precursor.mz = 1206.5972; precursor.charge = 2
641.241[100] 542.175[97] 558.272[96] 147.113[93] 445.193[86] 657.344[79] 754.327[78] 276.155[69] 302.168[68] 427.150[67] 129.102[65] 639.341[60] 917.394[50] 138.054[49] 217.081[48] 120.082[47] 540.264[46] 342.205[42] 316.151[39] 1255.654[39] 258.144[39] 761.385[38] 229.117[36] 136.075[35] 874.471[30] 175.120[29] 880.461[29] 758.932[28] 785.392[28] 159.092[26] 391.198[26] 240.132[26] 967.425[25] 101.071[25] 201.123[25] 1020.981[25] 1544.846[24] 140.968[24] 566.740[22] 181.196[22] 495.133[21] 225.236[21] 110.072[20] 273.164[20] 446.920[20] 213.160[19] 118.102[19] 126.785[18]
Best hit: SEVELVQIVIDGVNYLVDC(triox)EK
Confidence: good
Not ruled out: n/a
Monoisotopic mass: 2411.1778 Da
Error: +0.9 ppm
Cleavages seen: 13 of 20
Protein match: Creatine kinase S-type, mitochondrial (Ckmt2, Q6P8J7)
Taxon: Mus musculus
Assigned peaks:
- 101.071: imm Q
- 129.102: y1-H2O
- 136.075: imm Y
- 147.113: y1
- 201.123: internal EV-CO
- 213.160: internal LV
- 217.081: b2
- 229.117: internal EV
- 258.144: y2-H2O
- 276.155: y2
- 316.151: b3
- 391.198: internal NYL
- 427.150: y3
- 445.193: b4
- 540.264: b5-H2O
- 542.175: y4
- 558.272: b5
- 639.341: b6-H2O
- 641.241: y5
- 657.344: b6
- 754.327: y6
- 785.392: b7
- 880.461: b8-H2O
- 917.394: y7

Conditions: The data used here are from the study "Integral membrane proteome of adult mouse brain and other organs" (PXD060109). The origin of the sample is Mus musculus. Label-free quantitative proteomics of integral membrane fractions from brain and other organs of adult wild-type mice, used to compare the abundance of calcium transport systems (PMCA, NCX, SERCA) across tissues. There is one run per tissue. Sample details: genotype: wild type; material: heart; extract: integral membrane fraction (carbonate-extracted); time: adult. For digestion, trypsin was used.